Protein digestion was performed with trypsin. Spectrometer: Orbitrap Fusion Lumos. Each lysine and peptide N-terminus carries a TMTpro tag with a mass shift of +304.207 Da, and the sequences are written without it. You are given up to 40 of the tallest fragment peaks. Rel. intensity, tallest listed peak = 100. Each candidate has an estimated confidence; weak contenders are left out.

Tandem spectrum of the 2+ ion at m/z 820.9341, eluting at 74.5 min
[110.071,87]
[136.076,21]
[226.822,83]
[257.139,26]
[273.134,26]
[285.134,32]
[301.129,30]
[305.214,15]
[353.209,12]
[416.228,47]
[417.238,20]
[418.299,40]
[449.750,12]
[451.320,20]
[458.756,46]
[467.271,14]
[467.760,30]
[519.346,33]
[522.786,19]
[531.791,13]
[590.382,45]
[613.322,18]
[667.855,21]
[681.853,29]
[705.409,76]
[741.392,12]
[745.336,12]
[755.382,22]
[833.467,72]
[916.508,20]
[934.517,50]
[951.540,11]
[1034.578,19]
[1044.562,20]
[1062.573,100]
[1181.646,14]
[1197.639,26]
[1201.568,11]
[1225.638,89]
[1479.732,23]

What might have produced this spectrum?
LTADQTQYHFL [0.99]

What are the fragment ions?
110.071	Imm-H
136.076	Imm-Y
257.139	internal HF-CO
273.134	internal YH-CO
285.134	internal HF
301.129	internal YH
305.214	intact tag
416.228	y(3)
418.299	b(1)
519.346	b(2)
590.382	b(3)
681.853	b(9) 2+
705.409	b(4)
755.382	b(10) 2+
833.467	b(5)
916.508	b(6)-H2O
934.517	b(6)
1034.578	a(7)
1044.562	b(7)-H2O
1062.573	b(7)
1197.639	a(8)
1225.638	b(8)

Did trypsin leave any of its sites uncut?
There are none.

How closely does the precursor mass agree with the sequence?
Theoretical m/z 820.9338; mass error +0.4 ppm.

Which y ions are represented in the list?
y3.